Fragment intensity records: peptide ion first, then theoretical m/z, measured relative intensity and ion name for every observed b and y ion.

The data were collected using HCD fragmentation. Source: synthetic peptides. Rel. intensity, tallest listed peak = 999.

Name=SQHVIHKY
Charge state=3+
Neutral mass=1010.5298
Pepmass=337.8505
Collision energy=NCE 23
m/z & RelativeIntensity & assignment \\
182.081 & 118 & y1 \\
216.098 & 179 & b2 \\
224.121 & 107 & y3^2 \\
280.663 & 49 & y4^2 \\
310.176 & 175 & y2 \\
330.197 & 88 & y5^2 \\
351.688 & 107 & b6^2 \\
353.157 & 104 & b3 \\
398.727 & 999 & y6^2 \\
415.735 & 36 & b7^2 \\
447.235 & 303 & y3 \\
452.225 & 101 & b4 \\
462.756 & 127 & y7^2 \\
560.319 & 138 & y4 \\
659.388 & 44 & y5 \\

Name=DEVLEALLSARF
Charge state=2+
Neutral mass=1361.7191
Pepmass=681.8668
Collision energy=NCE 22
m/z & RelativeIntensity & assignment \\
166.086 & 999 & y1 \\
245.077 & 290 & b2 \\
322.187 & 168 & y2 \\
344.145 & 244 & b3 \\
393.224 & 264 & y3 \\
457.229 & 123 & b4 \\
480.257 & 395 & y4 \\
593.341 & 183 & y5 \\
657.309 & 166 & b6 \\
706.425 & 180 & y6 \\
770.393 & 236 & b7 \\
883.477 & 228 & b8 \\
906.504 & 143 & y8 \\
1019.588 & 221 & y9 \\

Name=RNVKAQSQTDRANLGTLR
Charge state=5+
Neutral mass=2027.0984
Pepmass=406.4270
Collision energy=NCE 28
m/z & RelativeIntensity & assignment \\
175.119 & 330 & y1 \\
195.129 & 20 & y3^2 \\
262.152 & 17 & b7^3 \\
271.151 & 27 & b2 \\
285.180 & 37 & b5^2 \\
288.203 & 161 & y2 \\
349.209 & 68 & b6^2 \\
370.220 & 142 & b3 \\
372.876 & 17 & y10^3 \\
389.251 & 254 & y3 \\
392.725 & 95 & b7^2 \\
428.897 & 49 & b11^3 \\
446.272 & 284 & y4 \\
450.772 & 46 & y8^2 \\
452.576 & 56 & b12^3 \\
456.754 & 20 & b8^2 \\
487.259 & 45 & y13^3 \\
490.590 & 999 & b13^3 \\
507.278 & 26 & b9^2 \\
508.286 & 123 & y9^2 \\
528.285 & 72 & b14^3 \\
547.292 & 40 & b15^3 \\
558.810 & 255 & y10^2 \\
735.382 & 51 & b13^2 \\

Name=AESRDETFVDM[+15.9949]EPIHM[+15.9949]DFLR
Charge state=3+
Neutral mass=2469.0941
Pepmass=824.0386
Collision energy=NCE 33
m/z & RelativeIntensity & assignment \\
175.119 & 416 & y1 \\
201.087 & 127 & b2 \\
288.203 & 46 & y2 \\
417.700 & 524 & y6^2 \\
435.271 & 602 & y3 \\
444.220 & 124 & b4 \\
468.707 & 38 & b8^2 \\
474.242 & 50 & y7^2 \\
518.241 & 84 & b9^2 \\
522.768 & 927 & y8^2 \\
550.298 & 326 & y4 \\
559.247 & 134 & b5 \\
575.754 & 420 & b10^2 \\
660.807 & 189 & y10^2 \\
688.290 & 213 & b6 \\
697.334 & 317 & y5 \\
713.793 & 43 & b12^2 \\
718.321 & 113 & y11^2 \\
762.320 & 35 & b13^2 \\
789.337 & 442 & b7 \\
834.393 & 452 & y6 \\
841.389 & 46 & y13^2 \\
887.391 & 114 & b15^2 \\
936.406 & 853 & b8 \\
947.477 & 132 & y7 \\
1018.422 & 90 & b17^2 \\
1035.474 & 591 & b9 \\
1044.530 & 780 & y8 \\
1150.501 & 999 & b10 \\
1173.572 & 92 & y9 \\
1297.536 & 49 & b11 \\
1426.579 & 252 & b12 \\
1636.716 & 52 & b14 \\

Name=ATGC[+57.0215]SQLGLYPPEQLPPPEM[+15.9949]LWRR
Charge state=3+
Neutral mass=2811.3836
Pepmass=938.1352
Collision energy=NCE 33
m/z & RelativeIntensity & assignment \\
173.092 & 113 & b2 \\
175.119 & 235 & y1 \\
331.220 & 15 & y2 \\
390.144 & 112 & b4 \\
477.176 & 50 & b5 \\
502.261 & 67 & y7^2 \\
550.787 & 201 & y8^2 \\
599.313 & 728 & y9^2 \\
605.235 & 93 & b6 \\
630.383 & 21 & y4 \\
655.856 & 53 & y10^2 \\
718.319 & 84 & b7 \\
719.885 & 91 & y11^2 \\
775.340 & 39 & b8 \\
777.419 & 32 & y5 \\
784.406 & 29 & y12^2 \\
832.932 & 105 & y13^2 \\
881.459 & 999 & y14^2 \\
888.424 & 57 & b9 \\
962.991 & 373 & y15^2 \\
1019.533 & 150 & y16^2 \\
1048.043 & 708 & y17^2 \\
1051.488 & 35 & b10 \\
1100.567 & 21 & y8 \\
1104.585 & 253 & y18^2 \\
1168.615 & 71 & y19^2 \\
1197.620 & 89 & y9 \\
1212.131 & 116 & y20^2 \\
1320.657 & 45 & y22^2 \\

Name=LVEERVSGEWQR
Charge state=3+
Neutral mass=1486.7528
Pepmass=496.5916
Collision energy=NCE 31
m/z & RelativeIntensity & assignment \\
175.119 & 38 & y1 \\
213.160 & 78 & b2 \\
245.132 & 5 & y3^2 \\
303.178 & 6 & y2 \\
314.177 & 10 & b5^2 \\
489.257 & 33 & y3 \\
509.265 & 34 & y8^2 \\
573.786 & 149 & y9^2 \\
618.299 & 9 & y4 \\
638.307 & 999 & y10^2 \\
687.842 & 395 & y11^2 \\
762.353 & 29 & y6 \\
861.421 & 14 & y7 \\

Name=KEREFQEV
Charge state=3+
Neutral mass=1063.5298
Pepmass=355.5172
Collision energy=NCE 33
m/z & RelativeIntensity & assignment \\
118.086 & 685 & y1 \\
207.627 & 8 & b3^2 \\
247.129 & 12 & y2 \\
272.148 & 80 & b4^2 \\
345.682 & 999 & b5^2 \\
409.711 & 330 & b6^2 \\
474.233 & 76 & b7^2 \\
543.289 & 108 & b4 \\
818.416 & 123 & b6 \\

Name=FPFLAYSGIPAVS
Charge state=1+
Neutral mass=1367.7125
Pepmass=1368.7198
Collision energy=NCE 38
m/z & RelativeIntensity & assignment \\
205.118 & 29 & y2 \\
245.128 & 999 & b2 \\
276.155 & 5 & y3 \\
373.208 & 49 & y4 \\
392.197 & 260 & b3 \\
505.281 & 106 & b4 \\
576.318 & 53 & b5 \\
739.381 & 6 & b6 \\
883.435 & 6 & b8 \\

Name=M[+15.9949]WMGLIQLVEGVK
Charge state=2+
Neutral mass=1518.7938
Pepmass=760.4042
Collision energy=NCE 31
m/z & RelativeIntensity & assignment \\
147.113 & 169 & y1 \\
246.181 & 26 & y2 \\
303.203 & 193 & y3 \\
334.122 & 747 & b2 \\
432.245 & 304 & y4 \\
465.162 & 511 & b3 \\
522.184 & 105 & b4 \\
531.314 & 256 & y5 \\
635.268 & 81 & b5 \\
644.398 & 245 & y6 \\
748.352 & 24 & b6 \\
772.456 & 344 & y7 \\
876.411 & 28 & b7 \\
885.540 & 485 & y8 \\
989.495 & 16 & b8 \\
998.624 & 143 & y9 \\
1055.646 & 999 & y10 \\
1186.686 & 685 & y11 \\
1372.766 & 81 & y12 \\